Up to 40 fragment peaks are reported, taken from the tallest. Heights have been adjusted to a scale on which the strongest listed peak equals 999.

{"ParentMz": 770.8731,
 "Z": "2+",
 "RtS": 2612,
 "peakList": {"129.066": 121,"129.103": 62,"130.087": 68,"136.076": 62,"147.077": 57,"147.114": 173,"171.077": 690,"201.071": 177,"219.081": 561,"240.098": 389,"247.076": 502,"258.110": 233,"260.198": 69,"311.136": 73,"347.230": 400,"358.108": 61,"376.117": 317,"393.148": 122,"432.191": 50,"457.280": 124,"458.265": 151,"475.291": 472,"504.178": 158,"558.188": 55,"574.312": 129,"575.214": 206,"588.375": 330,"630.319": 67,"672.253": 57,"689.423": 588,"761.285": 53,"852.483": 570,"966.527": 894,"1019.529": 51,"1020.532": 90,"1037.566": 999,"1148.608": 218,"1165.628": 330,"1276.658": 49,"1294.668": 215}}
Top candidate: N[Deamidated]MEQANYTIQSLK
Probability correct: 99%
Precursor error: +5.0 ppm
Intensity explained: 85%
Measured neutral mass: 1539.732 Da
Order not shown by the fragments: N1-M2
Annotated peaks:
129.103	y1-H2O
130.087	y1-NH3
136.076	Y immonium
147.114	y1
219.081	a2
240.098	internal-EQ-H2O
247.076	b2
258.110	internal-EQ
260.198	y2
347.230	y3
358.108	b3-H2O
376.117	b3
457.280	y4-H2O
458.265	y4-NH3
475.291	y4
504.178	b4
558.188	b5-NH3
574.312	y10-H2O++
575.214	b5
588.375	y5
689.423	y6
852.483	y7
966.527	y8
1020.532	y9-NH3
1037.566	y9
1148.608	y10-NH3
1165.628	y10
1276.658	y11-H2O
1294.668	y11

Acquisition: The sample originates from Homo sapiens. Note that fragmentation was by HCD.